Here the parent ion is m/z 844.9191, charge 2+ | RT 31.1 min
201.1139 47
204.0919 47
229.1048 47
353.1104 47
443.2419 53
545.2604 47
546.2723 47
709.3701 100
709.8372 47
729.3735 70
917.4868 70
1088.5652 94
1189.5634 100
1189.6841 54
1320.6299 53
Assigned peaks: 545.2604 [y5], 729.3735 [y7], 917.4868 [y9], 1088.5652 [y11], 1189.5634 [y12], 1320.6299 [y13]
Best candidate: GTIPMTNGTSIAPSEGR
Confidence: good
Next best: none
PTMs: none | Molecular formula: C69H117N21O26S | Precursor error: +2.2 ppm | Share of listed intensity explained: 47% | Bond coverage: 6 of 16 | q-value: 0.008 | Neutral mass: 1687.824 Da | Residues whose order the peaks leave open: G1-P4, N7-G8, T9-S10, I11-A12, P13-R17

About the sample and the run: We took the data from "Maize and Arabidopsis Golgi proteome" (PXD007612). Organisms in this study: Arabidopsis thaliana and Zea mays. Protein digestion was performed with trypsin. The instrument was TripleTOF 5600.